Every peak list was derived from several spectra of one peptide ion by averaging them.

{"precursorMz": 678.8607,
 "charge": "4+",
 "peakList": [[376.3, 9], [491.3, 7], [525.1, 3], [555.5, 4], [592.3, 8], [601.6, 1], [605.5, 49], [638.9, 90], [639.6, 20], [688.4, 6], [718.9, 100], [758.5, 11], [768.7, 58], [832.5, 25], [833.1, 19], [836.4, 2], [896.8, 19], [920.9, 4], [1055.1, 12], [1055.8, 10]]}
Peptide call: (+229.16)-NFLPGYQQVVQGEWNVAGIAHR
ID confidence: good
Mods: a TMT 6/10/11-plex tag on the N-terminus
Monoisotopic mass: 2711.4135 Da
Explained intensity: 84%
Stretches of unproven order: N1-F2, P4-G5, G12-R22
Assigned peaks: 718.9 [y13^2], 638.9 [b9^2], 768.7 [y14^2], 605.5 [y11^2], 832.5 [y15^2], 896.8 [y16^2], 1055.1 [y19^2], 758.5 [b5], 491.3 [b2], 688.4 [b10^2], 555.5 [y15^3]

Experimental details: Sample origin: Zea mays. MS2 fragmentation method: CID. MS2 resolution: low (0.5 m/z tolerance).